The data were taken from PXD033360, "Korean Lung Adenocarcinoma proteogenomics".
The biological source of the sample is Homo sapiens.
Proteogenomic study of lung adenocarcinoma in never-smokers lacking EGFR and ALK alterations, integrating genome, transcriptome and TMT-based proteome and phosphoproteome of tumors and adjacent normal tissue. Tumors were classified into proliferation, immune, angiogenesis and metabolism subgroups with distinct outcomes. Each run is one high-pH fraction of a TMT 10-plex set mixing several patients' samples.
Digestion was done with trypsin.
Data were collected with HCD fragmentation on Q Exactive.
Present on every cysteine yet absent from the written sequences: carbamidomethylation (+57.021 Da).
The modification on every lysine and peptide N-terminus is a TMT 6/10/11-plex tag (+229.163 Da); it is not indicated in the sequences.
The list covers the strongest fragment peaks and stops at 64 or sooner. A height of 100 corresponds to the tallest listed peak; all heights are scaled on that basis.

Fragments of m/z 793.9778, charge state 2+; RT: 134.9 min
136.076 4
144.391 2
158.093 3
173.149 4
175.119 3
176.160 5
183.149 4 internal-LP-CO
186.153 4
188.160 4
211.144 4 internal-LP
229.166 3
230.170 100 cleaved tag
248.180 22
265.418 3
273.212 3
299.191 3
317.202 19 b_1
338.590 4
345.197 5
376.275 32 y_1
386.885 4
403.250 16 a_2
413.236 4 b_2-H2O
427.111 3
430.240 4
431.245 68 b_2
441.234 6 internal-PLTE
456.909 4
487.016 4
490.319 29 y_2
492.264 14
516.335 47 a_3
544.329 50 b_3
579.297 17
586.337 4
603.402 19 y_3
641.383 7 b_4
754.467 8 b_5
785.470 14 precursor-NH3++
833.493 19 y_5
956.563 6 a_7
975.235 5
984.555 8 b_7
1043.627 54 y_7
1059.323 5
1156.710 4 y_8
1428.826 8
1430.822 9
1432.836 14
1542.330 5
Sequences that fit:
#1 SNLPLTEINK [99%]
Mods: only the fixed ones
Formula: C65[13C]8H125N15[15N]2O21
Monoisotopic mass: 1585.9445 Da
Share of listed intensity explained: 75%
Backbone bonds with an ion: 8 of 9
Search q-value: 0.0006
Residues whose order the peaks leave open: T6-E7